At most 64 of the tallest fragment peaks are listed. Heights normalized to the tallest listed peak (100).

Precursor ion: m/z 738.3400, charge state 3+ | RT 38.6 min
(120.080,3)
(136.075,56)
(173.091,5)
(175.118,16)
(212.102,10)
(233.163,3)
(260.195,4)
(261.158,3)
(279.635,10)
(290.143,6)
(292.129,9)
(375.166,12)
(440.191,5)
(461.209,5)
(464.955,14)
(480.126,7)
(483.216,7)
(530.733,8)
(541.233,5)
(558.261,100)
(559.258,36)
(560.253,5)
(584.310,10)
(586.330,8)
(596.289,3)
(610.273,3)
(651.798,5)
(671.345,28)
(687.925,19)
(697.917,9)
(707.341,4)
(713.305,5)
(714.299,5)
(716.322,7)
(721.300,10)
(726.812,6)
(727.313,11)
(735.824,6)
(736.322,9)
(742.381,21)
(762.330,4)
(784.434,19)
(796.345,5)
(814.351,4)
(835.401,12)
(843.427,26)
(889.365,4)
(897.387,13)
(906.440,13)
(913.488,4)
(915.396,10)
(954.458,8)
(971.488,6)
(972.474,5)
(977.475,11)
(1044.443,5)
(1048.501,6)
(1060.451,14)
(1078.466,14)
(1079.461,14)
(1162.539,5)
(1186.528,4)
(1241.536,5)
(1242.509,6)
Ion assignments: 175.118 y1+ +R, 290.143 y2+ +D, 461.209 y4+ +GN, 558.261 y5+ +P, 279.635 y5++, 671.345 y6+ +L, 742.381 y7+ +A, 843.427 y8+ +T, 971.488 y9+ +Q, 713.305 b6+, 814.351 b7+ +T, 915.396 b8+ +T, 1078.466 b9+ +Y, 1241.536 b10+ +Y, 541.233 y5-NH3+, 954.458 y9-NH3+, 796.345 b7-H2O+, 897.387 b8-H2O+, 1060.451 b9-H2O+, 173.091 internal TA, 292.129 internal YQ, 483.216 internal PQQE, 136.075 Y immonium, 1079.461 b9+ iso1
Proposed peptides:
- TPQQEETTYYQTALPGNDR at M+1 (probable, 90%)
Modified residues: none; Molecular formula: C94H142N26O36; Source protein: Ubiquitin carboxyl-terminal hydrolase 25 (USP25, Q9UHP3); Protein positions: 61-79; Taxon: Homo sapiens; Precursor neutral mass: 2211.998 Da (M+1 peak); Residues the ladder does not order: T1-E6, G16-N17

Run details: The sample material stems from Homo sapiens. The enzyme used for digestion was trypsin. Fragmentation was done with HCD.